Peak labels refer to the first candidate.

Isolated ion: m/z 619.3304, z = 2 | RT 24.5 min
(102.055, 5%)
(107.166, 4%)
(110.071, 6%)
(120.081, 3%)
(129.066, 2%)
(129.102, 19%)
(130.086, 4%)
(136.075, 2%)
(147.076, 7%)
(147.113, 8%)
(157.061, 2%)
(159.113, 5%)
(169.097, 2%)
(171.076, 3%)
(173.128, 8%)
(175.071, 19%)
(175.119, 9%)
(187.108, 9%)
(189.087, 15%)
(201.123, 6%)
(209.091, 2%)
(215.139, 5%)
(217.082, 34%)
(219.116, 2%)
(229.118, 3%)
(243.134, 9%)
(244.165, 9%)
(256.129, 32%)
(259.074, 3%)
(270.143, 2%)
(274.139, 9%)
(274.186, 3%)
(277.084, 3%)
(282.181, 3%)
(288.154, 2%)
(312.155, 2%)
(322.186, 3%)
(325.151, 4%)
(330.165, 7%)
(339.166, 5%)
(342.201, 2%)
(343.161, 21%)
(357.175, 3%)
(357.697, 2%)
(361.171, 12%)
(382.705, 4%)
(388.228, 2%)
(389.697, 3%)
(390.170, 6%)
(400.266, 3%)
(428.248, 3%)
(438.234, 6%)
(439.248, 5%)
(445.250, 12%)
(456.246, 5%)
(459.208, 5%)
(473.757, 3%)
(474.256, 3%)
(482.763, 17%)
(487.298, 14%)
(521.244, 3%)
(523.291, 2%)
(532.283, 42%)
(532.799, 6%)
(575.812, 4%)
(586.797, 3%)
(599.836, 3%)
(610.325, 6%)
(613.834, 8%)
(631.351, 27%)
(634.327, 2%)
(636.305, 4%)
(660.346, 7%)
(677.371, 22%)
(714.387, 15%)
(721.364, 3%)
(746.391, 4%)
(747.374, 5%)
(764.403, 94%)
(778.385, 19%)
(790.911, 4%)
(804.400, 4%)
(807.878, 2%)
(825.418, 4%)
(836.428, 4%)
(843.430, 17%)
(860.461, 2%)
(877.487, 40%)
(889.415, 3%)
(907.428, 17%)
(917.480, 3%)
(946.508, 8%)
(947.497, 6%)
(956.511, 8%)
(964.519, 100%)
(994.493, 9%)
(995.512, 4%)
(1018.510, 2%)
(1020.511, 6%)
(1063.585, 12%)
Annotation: 147.113 (y1), 244.165 (y2), 400.266 (y3), 487.298 (y4), 677.371 (y5), 764.403 (y6), 382.705 (y6²⁺), 877.487 (y7), 439.248 (y7²⁺), 964.519 (y8), 482.763 (y8²⁺), 1063.585 (y9), 575.812 (y10²⁺), 175.071 (b2), 274.139 (b3), 361.171 (b4), 474.256 (b5), 994.493 (b9), 129.102 (y1-H2O), 130.086 (y1-NH3), 660.346 (y5-NH3), 746.391 (y6-H2O), 747.374 (y6-NH3), 860.461 (y7-NH3), 946.508 (y8-H2O), 947.497 (y8-NH3), 473.757 (y8-H2O²⁺), 523.291 (y9-H2O²⁺), 157.061 (b2-H2O), 256.129 (b3-H2O), 343.161 (b4-H2O), 456.246 (b5-H2O), 147.076 (a2), 610.325 (p-H2O²⁺), 159.113 (int(SV-CO)), 169.097 (int(SV-H2O)), 173.128 (int(SL-CO)), 187.108 (int(SV)), 201.123 (int(SL)), 270.143 (int(SLS-H2O)), 288.154 (int(SLS)), 521.244 (int(SW(kyn)SR))
Hits:
* SSVSLSW(kyn)SRPK (prob. 90%)
Modifications: oxidation to kynurenine on W7
Elemental formula: C53H88N16O18
Precursor mass error: -0.0 ppm
Cleavages seen: 10 of 10
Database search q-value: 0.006
From protein: Titin (TTN, Q8WZ42)
Residues: 31271-31281
Species: Homo sapiens
Observed mass: 1236.646 Da
Stretches of unproven order: none

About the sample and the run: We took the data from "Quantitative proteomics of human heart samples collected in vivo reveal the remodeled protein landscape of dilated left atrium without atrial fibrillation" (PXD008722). organism=Homo sapiens. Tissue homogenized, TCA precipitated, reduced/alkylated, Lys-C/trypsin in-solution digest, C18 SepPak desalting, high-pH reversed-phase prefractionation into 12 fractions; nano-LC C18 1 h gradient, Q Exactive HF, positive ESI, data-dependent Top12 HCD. Experimental condition: material: right atrium biopsy; clinical group: mitral valve regurgitation; fraction: 2. The protease here was trypsin. Fragmentation was done with HCD.